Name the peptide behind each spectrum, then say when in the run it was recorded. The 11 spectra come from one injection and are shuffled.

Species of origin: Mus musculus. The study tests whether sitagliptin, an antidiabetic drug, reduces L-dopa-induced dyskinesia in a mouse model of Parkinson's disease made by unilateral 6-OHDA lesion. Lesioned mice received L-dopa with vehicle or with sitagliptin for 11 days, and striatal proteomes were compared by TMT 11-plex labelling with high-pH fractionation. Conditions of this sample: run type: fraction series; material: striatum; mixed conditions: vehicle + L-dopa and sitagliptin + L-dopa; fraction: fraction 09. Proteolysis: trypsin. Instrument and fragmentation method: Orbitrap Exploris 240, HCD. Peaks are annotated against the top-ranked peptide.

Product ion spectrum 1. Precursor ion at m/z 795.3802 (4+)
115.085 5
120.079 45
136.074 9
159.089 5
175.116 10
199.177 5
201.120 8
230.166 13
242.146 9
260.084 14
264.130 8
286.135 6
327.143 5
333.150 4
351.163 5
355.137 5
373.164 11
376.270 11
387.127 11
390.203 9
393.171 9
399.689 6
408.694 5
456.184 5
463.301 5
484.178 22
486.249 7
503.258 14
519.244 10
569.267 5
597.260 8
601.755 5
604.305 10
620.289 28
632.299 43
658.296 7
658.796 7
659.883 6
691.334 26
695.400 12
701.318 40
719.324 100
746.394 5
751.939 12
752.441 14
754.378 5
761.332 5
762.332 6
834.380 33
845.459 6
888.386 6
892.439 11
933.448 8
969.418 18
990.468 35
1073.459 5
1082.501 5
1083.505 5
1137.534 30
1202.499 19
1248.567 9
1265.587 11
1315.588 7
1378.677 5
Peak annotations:
175.116  y(1) +R
390.203  y(3) +NT
519.244  y(4) +E
620.289  y(5) +T
834.380  y(7) +DV
933.448  y(8) +V
990.468  y(9) +G
1137.534  y(10) +F
569.267  y(10)++
1265.587  y(11) +Q
1378.677  y(12) +I
503.258  b(3) +[TMT6plex]-GSE
632.299  b(4) +E
719.324  b(5) +S
1073.459  b(8) +PPC[Carbamidomethyl]
1202.499  b(9) +E
1315.588  b(10) +I
1248.567  y(11)-NH3
701.318  b(5)-H2O
604.305  a(4)
691.334  a(5)
201.120  int LS
242.146  int IQ
260.084  int SGD
286.135  int GDI
333.150  int QFG
355.137  int PPC[Carbamidomethyl]
373.164  int LSGD
387.127  int PC[Carbamidomethyl]E
484.178  int PPC[Carbamidomethyl]E
597.260  int PPC[Carbamidomethyl]EI
120.079  immonium F
230.166  intact tag
Candidate: [TMT6plex]-GSEESPPC[Carbamidomethyl]EILSGDIIQFGVDVTENTR (prob. 99%)
tR = 114.6 min

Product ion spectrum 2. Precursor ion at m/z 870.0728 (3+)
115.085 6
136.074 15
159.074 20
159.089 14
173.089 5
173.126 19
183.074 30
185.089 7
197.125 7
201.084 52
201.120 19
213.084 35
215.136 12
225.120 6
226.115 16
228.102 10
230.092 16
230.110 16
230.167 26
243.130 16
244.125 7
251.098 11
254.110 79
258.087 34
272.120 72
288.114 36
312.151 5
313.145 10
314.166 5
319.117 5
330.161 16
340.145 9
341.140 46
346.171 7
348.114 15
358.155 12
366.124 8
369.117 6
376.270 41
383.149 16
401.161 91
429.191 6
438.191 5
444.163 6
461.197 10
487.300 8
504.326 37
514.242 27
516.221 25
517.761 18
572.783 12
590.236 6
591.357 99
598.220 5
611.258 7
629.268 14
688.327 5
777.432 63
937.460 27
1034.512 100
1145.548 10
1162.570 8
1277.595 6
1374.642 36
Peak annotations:
376.270  y(1) +K[TMT6plex]
504.326  y(2) +Q
591.357  y(3) +S
777.432  y(4) +W
937.460  y(5) +C[Carbamidomethyl]
1034.512  y(6) +P
517.761  y(6)++
1162.570  y(7) +Q
1277.595  y(8) +D
1374.642  y(9) +P
201.084  b(2) +[Acetyl]-AS
272.120  b(3) +A
401.161  b(4) +E
514.242  b(5) +L
629.268  b(6) +D
487.300  y(2)-NH3
1145.548  y(7)-NH3
572.783  y(7)-H2O++
183.074  b(2)-H2O
254.110  b(3)-H2O
383.149  b(4)-H2O
611.258  b(6)-H2O
173.089  a(2)
244.125  a(3)
159.074  int SA
173.126  int SI-CO
185.089  int PD-CO
201.120  int SI
213.084  int PD
215.136  int EL-CO
225.120  int EL-H2O
226.115  int QP
230.092  int PC[Carbamidomethyl]-CO
243.130  int EL
251.098  int YS
258.087  int PC[Carbamidomethyl]
288.114  int SAE
312.151  int SIE-H2O
314.166  int AEL
330.161  int SIE
340.145  int ELD-H2O
341.140  int PDQ
348.114  int DYS-H2O
358.155  int ELD
366.124  int DYS
429.191  int AELD
438.191  int PDQP
444.163  int PC[Carbamidomethyl]W
598.220  int PDQPC[Carbamidomethyl]
136.074  immonium Y
159.089  immonium W
230.167  intact tag
Candidate: [Acetyl]-ASAELDYSIEIPDQPC[Carbamidomethyl]WSQK[TMT6plex] (prob. 99%)
tR = 109.5 min

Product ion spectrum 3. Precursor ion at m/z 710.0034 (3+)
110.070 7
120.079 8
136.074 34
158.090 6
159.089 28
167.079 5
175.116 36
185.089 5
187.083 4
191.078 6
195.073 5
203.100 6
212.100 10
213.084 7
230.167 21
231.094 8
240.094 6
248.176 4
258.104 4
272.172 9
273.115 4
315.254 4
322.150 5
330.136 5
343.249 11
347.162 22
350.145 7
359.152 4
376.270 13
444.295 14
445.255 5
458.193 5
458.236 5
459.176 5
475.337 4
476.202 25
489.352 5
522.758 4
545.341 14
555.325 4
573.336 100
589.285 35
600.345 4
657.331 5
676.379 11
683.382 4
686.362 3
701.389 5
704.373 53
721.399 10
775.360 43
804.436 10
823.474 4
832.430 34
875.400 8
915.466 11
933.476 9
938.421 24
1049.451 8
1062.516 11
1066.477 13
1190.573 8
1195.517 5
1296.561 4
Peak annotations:
175.116  y(1) +R
347.162  y(3) +GD
476.202  y(4) +E
589.285  y(5) +I
775.360  y(6) +W
938.421  y(7) +Y
1066.477  y(8) +Q
1195.517  y(9) +E
1296.561  y(10) +T
343.249  b(1) +[TMT6plex]-L
444.295  b(2) +T
573.336  b(3) +E
704.373  b(4) +M
832.430  b(5) +Q
933.476  b(6) +T
1062.516  b(7) +E
1190.573  b(8) +Q
158.090  y(1)-NH3
273.115  y(2)-NH3
330.136  y(3)-NH3
458.193  y(4)-H2O
459.176  y(4)-NH3
1049.451  y(8)-NH3
555.325  b(3)-H2O
686.362  b(4)-H2O
915.466  b(6)-H2O
315.254  a(1)
545.341  a(3)
676.379  a(4)
804.436  a(5)
203.100  int TE-CO
213.084  int TE-H2O
231.094  int TE
240.094  int EQ-H2O
258.104  int EQ
322.150  int YW-CO
350.145  int YW
359.152  int QTE
136.074  immonium Y
159.089  immonium W
230.167  intact tag
Candidate: [TMT6plex]-LTEMQTEQYWIEGDR (prob. 99%)
tR = 80.0 min

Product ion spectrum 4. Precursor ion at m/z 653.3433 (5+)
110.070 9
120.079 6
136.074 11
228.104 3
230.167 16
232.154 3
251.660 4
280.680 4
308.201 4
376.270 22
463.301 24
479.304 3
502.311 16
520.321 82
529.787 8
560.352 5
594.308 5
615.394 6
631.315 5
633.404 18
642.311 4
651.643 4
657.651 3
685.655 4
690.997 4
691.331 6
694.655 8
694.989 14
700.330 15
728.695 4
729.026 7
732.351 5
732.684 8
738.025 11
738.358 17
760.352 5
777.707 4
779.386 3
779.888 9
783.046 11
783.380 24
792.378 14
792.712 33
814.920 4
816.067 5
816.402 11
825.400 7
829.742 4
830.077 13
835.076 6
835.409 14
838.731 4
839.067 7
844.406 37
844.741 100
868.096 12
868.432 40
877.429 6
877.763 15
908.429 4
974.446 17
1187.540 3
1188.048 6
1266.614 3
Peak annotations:
376.270  y(1) +K[TMT6plex]
463.301  y(2) +S
232.154  y(2)++
520.321  y(3) +G
633.404  y(4) +L
631.315  b(4)
760.352  b(5) +E
974.446  b(7) +VD
700.330  b(16)+++
738.025  b(17)+++ +L
792.378  b(18)+++ +Y
825.400  b(19)+++ +V
844.406  b(20)+++ +G
877.429  b(21)+++ +V
502.311  y(3)-H2O
251.660  y(3)-H2O++
615.394  y(4)-H2O
308.201  y(4)-H2O++
908.429  b(14)-NH3++
110.070  immonium H
120.079  immonium F
136.074  immonium Y
230.167  intact tag
738.358  b(17)+++ iso1
792.712  b(18)+++ iso1
844.741  b(20)+++ iso1
877.763  b(21)+++ iso1
Candidate: [TMT6plex]-SQGEEVDFARAERQHELYVGVLGSK[TMT6plex] (prob. 99%)
tR = 62.1 min

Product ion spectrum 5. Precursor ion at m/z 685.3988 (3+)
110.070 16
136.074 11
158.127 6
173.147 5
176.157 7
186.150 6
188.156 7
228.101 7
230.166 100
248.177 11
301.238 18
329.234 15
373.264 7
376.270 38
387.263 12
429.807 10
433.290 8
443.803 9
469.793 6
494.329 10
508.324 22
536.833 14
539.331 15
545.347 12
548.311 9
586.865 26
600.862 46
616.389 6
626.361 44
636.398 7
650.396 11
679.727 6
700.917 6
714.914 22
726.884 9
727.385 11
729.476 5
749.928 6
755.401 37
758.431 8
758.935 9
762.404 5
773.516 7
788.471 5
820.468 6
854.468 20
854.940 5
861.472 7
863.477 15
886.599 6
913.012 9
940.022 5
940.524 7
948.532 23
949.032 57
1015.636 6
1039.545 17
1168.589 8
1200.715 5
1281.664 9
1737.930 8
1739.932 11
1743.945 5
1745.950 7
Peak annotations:
376.270  y(1) +K[TMT6plex]
539.331  y(2) +Y
626.361  y(3) +S
755.401  y(4) +E
854.468  y(5) +V
1039.545  y(7) +GQ
1168.589  y(8) +E
1281.664  y(9) +L
863.477  y(11)++ +SK[TMT6plex]
329.234  b(1) +[TMT6plex]-V
773.516  b(3) +SK[TMT6plex]
387.263  b(3)++
886.599  b(4) +L
443.803  b(4)++
1015.636  b(5) +E
508.324  b(5)++
536.833  b(6)++ +G
1200.715  b(7) +Q
600.862  b(7)++
650.396  b(8)++ +V
714.914  b(9)++ +E
758.431  b(10)++ +S
301.238  a(1)
679.727  precursor-NH3+++
136.074  immonium Y
230.166  intact tag
758.935  b(10)++ iso1
Candidate: [TMT6plex]-VSK[TMT6plex]LEGQVESYK[TMT6plex] (prob. 99%)
tR = 55.1 min

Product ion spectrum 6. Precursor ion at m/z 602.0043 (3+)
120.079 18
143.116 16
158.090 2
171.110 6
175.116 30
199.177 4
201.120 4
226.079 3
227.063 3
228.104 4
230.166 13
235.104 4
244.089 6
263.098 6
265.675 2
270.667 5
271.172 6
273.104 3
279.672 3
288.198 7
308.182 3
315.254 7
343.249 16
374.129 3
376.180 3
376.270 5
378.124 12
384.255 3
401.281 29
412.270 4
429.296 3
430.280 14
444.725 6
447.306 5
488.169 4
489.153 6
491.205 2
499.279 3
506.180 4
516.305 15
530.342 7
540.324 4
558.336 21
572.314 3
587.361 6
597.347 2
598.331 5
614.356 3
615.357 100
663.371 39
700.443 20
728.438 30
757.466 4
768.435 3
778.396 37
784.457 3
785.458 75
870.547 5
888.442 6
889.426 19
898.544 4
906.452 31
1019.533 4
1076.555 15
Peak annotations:
175.116  y(1) +R
288.198  y(2) +I
401.281  y(3) +L
516.305  y(4) +D
663.371  y(5) +F
778.396  y(6) +D
906.452  y(7) +Q
1019.533  y(8) +L
1076.555  y(9) +G
343.249  b(1) +[TMT6plex]-I
430.280  b(2) +S
558.336  b(3) +Q
615.357  b(4) +G
728.438  b(5) +L
785.458  b(6) +G
898.544  b(7) +L
158.090  y(1)-NH3
271.172  y(2)-NH3
384.255  y(3)-NH3
499.279  y(4)-NH3
888.442  y(7)-H2O
889.426  y(7)-NH3
444.725  y(7)-H2O++
412.270  b(2)-H2O
540.324  b(3)-H2O
597.347  b(4)-H2O
598.331  b(4)-NH3
768.435  b(6)-NH3
315.254  a(1)
530.342  a(3)
587.361  a(4)
700.443  a(5)
757.466  a(6)
870.547  a(7)
143.116  int GL-CO
171.110  int GL
235.104  int DF-CO
244.089  int QD
263.098  int DF
376.180  int FDL
378.124  int DFD
491.205  int DFDL
506.180  int QDFD
120.079  immonium F
230.166  intact tag
Candidate: [TMT6plex]-ISQGLGLQDFDLIR (prob. 99%)
tR = 100.7 min

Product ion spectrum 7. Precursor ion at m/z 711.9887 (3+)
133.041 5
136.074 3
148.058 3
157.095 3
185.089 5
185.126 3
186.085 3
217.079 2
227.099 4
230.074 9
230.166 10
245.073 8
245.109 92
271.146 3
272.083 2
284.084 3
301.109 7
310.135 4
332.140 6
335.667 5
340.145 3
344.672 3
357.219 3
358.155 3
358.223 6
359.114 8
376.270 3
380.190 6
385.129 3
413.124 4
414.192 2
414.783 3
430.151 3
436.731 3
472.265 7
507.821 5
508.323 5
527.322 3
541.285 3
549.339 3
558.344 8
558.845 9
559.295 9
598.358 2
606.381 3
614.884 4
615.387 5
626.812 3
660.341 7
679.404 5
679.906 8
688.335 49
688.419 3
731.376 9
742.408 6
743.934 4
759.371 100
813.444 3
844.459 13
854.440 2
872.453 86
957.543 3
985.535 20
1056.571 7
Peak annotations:
148.058  y(1) +E
245.109  y(2) +P
332.140  y(3) +S
358.223  b(1) +[TMT6plex]-Q
472.265  b(2) +N
559.295  b(3) +S
688.335  b(4) +E
759.371  b(5) +A
872.453  b(6) +L
985.535  b(7) +I
1056.571  b(8) +A
227.099  y(2)-H2O
541.285  b(3)-H2O
854.440  b(6)-H2O
660.341  a(4)
731.376  a(5)
844.459  a(6)
957.543  a(7)
157.095  int SP-CO
185.089  int SP
185.126  int AL
186.085  int AN
217.079  int SE
230.074  int ND
245.073  int DE
301.109  int AND
340.145  int DEL-H2O
358.155  int DEL
359.114  int NDE
414.192  int IAND
430.151  int ANDE
133.041  immonium C(cam)
230.166  intact tag
Candidate: [TMT6plex]-QNSEALIANDELDC[Carbamidomethyl]SPE (prob. 99%)
tR = 72.9 min

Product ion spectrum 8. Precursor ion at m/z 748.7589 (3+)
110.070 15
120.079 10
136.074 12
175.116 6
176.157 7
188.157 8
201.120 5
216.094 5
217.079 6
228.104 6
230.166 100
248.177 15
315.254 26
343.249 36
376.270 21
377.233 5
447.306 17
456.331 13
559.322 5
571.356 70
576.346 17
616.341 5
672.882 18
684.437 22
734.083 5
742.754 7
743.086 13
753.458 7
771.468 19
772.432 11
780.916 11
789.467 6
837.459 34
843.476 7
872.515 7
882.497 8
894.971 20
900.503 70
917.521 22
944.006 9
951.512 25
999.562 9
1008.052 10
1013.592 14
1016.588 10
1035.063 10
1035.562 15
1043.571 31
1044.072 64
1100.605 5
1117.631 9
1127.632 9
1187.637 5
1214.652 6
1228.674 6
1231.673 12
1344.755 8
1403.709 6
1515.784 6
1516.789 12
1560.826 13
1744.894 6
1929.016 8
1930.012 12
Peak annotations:
376.270  y(1) +K[TMT6plex]
447.306  y(2) +A
576.346  y(3) +E
789.467  y(5) +GR
917.521  y(7) +GA
1016.588  y(8) +V
1117.631  y(9) +T
559.322  y(9)++
1231.673  y(10) +N
616.341  y(10)++
1344.755  y(11) +L
672.882  y(11)++
1560.826  y(13) +SE
780.916  y(13)++
837.459  y(14)++ +I
894.971  y(15)++ +D
951.512  y(16)++ +L
343.249  b(1) +[TMT6plex]-L
456.331  b(2) +L
571.356  b(3) +D
684.437  b(4) +I
771.468  b(5) +S
1013.592  b(7) +EL
1127.632  b(8) +N
1228.674  b(9) +T
772.432  y(5)-NH3
843.476  y(6)-NH3
900.503  y(7)-NH3
999.562  y(8)-NH3
1100.605  y(9)-NH3
1214.652  y(10)-NH3
753.458  b(5)-H2O
882.497  b(6)-H2O
315.254  a(1)
742.754  precursor-H2O+++
743.086  precursor-NH3+++
201.120  int IS
216.094  int NT
217.079  int SE
230.166  intact tag
Candidate: [TMT6plex]-LLDISELNTVGAGREAK[TMT6plex] (prob. 99%)
tR = 77.4 min

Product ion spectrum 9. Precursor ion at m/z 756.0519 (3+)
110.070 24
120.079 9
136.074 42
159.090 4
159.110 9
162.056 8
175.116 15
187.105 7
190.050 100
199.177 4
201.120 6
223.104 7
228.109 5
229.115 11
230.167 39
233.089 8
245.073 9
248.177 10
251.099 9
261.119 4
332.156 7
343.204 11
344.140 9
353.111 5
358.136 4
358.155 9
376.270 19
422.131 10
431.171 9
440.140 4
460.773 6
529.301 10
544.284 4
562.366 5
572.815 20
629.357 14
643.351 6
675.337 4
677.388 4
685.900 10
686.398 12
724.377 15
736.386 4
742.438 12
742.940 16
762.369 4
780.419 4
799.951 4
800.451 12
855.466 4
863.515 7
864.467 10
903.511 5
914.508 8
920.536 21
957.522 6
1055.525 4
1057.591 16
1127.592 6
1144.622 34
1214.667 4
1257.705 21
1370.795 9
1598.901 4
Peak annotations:
175.116  y(1) +R
343.204  y(3) +PA
863.515  y(5) +YK[TMT6plex]
920.536  y(6) +G
460.773  y(6)++
1057.591  y(7) +H
529.301  y(7)++
1144.622  y(8) +S
572.815  y(8)++
1257.705  y(9) +I
629.357  y(9)++
1370.795  y(10) +L
685.900  y(10)++
742.438  y(11)++ +L
1598.901  y(12) +D
799.951  y(12)++
864.467  y(13)++ +E
957.522  y(15)++ +SV
190.050  b(1) +[Acetyl]-M[Oxidation]
353.111  b(2) +Y
440.140  b(3) +S
903.511  y(6)-NH3
1127.592  y(8)-NH3
677.388  y(10)-NH3++
855.466  y(13)-H2O++
422.131  b(3)-H2O
162.056  a(1)
159.110  int SV-CO
187.105  int SV
201.120  int IS
223.104  int YS-CO
229.115  int VE
233.089  int YS-H2O
245.073  int ED
251.099  int YS
344.140  int VED
358.155  int EDL
431.171  int SVED
110.070  immonium H
136.074  immonium Y
230.167  intact tag
686.398  y(10)++ iso1
742.940  y(11)++ iso1
Candidate: [Acetyl]-M[Oxidation]YSVEDLLISHGYK[TMT6plex]PAR (prob. 99%)
tR = 78.0 min

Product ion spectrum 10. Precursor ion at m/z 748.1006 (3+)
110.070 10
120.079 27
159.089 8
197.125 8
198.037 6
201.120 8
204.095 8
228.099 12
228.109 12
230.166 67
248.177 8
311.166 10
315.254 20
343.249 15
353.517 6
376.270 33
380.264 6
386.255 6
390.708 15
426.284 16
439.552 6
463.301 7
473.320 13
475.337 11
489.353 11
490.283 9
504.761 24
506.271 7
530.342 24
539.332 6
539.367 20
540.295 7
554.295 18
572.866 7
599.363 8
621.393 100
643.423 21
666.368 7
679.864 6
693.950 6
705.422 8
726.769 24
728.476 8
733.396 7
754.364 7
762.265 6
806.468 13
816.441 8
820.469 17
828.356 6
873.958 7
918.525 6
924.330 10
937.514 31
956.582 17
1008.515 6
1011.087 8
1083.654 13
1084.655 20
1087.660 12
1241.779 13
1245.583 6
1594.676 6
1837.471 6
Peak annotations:
376.270  y(1) +K[TMT6plex]
473.320  y(2) +P
530.342  y(3) +G
643.423  y(4) +I
572.866  y(7)++ +SGK[TMT6plex]
1241.779  y(8) +P
621.393  y(8)++
820.469  y(11)++ +PWD
343.249  b(1) +[TMT6plex]-I
490.283  b(2) +M[Oxidation]
426.284  b(2)-CH4SO
539.367  b(3)-CH4SO
937.514  b(6)-CH4SO
315.254  a(1)
726.769  precursor-CH4SO+++
599.363  int PSGK[TMT6plex]
159.089  immonium W
230.166  intact tag
Candidate: [TMT6plex]-IM[Oxidation]LPWDPSGK[TMT6plex]IGPK[TMT6plex] (prob. 99%)
tR = 86.1 min

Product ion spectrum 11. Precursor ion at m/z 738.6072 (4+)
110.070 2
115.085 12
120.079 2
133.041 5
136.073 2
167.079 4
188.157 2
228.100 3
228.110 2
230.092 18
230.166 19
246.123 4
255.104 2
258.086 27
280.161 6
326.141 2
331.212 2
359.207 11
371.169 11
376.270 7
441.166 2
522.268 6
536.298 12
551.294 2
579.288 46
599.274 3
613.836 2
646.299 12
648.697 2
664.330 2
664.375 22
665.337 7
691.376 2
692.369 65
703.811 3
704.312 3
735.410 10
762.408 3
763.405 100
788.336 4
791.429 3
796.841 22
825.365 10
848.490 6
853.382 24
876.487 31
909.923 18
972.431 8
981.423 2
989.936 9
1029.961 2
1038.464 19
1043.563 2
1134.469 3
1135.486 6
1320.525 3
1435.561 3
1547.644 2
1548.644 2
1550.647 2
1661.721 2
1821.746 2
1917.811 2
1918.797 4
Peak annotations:
376.270  y(1) +K[TMT6plex]
536.298  y(2) +C[Carbamidomethyl]
665.337  y(3) +E
825.365  y(4) +C[Carbamidomethyl]
972.431  y(5) +F
1135.486  y(6) +Y
646.299  y(7)++ +R
703.811  y(8)++ +D
796.841  y(10)++ +DA
853.382  y(11)++ +L
909.923  y(12)++ +L
989.936  y(13)++ +C[Carbamidomethyl]
1038.464  y(14)++ +P
359.207  b(1) +[TMT6plex]-E
522.268  b(2) +Y
579.288  b(3) +G
692.369  b(4) +I
763.405  b(5) +A
876.487  b(6) +L
788.336  y(10)-NH3++
981.423  y(13)-NH3++
331.212  a(1)
551.294  a(3)
664.375  a(4)
735.410  a(5)
848.490  a(6)
230.092  int PC[Carbamidomethyl]-CO
258.086  int PC[Carbamidomethyl]
371.169  int LPC[Carbamidomethyl]
599.274  int PC[Carbamidomethyl]LLD
120.079  immonium F
133.041  immonium C(cam)
136.073  immonium Y
230.166  intact tag
704.312  y(8)++ iso1
Candidate: [TMT6plex]-EYGIALPC[Carbamidomethyl]LLDADRYFC[Carbamidomethyl]EC[Carbamidomethyl]K[TMT6plex] (prob. 99%)
tR = 103.7 min